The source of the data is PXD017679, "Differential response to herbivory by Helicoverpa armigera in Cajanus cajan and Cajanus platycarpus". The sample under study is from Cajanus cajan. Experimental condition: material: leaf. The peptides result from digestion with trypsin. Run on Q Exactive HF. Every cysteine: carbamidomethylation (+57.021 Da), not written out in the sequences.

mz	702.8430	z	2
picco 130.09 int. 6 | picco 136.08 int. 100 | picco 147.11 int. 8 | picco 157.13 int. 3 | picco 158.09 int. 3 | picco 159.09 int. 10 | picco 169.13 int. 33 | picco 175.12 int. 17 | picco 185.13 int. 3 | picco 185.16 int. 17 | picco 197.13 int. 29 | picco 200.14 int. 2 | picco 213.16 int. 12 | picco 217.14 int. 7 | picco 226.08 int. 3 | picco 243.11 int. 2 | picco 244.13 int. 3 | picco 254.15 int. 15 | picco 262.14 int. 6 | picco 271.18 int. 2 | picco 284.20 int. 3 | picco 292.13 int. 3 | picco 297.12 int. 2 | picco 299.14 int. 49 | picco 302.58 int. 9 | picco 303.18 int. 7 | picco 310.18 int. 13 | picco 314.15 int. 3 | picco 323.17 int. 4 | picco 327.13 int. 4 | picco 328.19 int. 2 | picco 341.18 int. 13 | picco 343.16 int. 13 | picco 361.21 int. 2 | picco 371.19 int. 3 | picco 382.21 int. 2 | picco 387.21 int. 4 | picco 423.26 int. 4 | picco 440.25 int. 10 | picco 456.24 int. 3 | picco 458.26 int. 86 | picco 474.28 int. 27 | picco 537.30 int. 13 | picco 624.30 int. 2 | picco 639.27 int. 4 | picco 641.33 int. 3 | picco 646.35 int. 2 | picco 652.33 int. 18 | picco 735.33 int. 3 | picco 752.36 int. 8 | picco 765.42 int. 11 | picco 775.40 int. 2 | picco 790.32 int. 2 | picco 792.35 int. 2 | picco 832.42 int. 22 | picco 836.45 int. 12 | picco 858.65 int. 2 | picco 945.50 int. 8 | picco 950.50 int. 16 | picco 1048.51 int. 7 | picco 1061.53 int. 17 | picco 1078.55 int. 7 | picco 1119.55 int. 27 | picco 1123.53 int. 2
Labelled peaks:
- y1-NH3, 130.09
- imm(Y), 136.08
- y1, 147.11
- a2, 299.14
- y2, 310.18
- int. QNA, 314.15
- b2, 327.13
- int. IDN, 343.16
- y3, 423.26
- int. IDNL, 456.24
- y4, 537.30
- y5, 652.33
- y6, 765.42
- y7, 836.45
- y8, 950.50
- y9-NH3, 1061.53
- y9, 1078.55
Best match: YYQNAIDNLYK
Reliability: 99%
Lower-ranked matches: none
Modifications: none; Elemental formula: C65H93N15O20; Theoretical neutral mass: 1403.6721 Da; Matched intensity: 40%; Cleavages seen: 9 of 10